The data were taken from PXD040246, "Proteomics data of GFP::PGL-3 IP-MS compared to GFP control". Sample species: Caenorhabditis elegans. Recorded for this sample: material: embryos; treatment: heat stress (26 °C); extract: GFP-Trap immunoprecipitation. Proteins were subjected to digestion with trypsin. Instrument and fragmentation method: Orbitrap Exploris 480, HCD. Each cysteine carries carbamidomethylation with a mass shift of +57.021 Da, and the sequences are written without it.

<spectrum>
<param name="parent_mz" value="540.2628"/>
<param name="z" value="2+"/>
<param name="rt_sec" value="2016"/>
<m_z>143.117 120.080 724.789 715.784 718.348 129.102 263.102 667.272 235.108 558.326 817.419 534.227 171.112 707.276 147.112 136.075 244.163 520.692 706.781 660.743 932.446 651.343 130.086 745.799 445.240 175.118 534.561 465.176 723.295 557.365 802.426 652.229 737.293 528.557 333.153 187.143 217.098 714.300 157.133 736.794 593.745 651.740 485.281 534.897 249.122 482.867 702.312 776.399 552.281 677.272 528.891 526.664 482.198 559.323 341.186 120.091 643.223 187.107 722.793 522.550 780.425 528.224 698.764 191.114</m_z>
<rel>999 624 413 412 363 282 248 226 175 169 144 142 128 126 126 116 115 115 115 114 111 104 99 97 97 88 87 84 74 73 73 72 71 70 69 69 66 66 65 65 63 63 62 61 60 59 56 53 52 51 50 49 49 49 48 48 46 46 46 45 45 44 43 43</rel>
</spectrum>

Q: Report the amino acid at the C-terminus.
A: Lysine, K.

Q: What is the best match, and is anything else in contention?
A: FDVCLSNPK (confidence 99%)

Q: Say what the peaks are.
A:
mz,ion
120.080,imm F
718.348,y6
129.102,y1-H2O
263.102,b2
235.108,a2
558.326,y5
817.419,y7
147.112,y1
244.163,y2
932.446,y8
130.086,y1-NH3
445.240,y4
341.186,y3-NH3

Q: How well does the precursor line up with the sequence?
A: Using the theoretical m/z of 540.2631, one obtains an error of -0.6 ppm.

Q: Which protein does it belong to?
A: Pre-mRNA-splicing factor 8 homolog (prp-8, P34369), residues 2287 to 2295.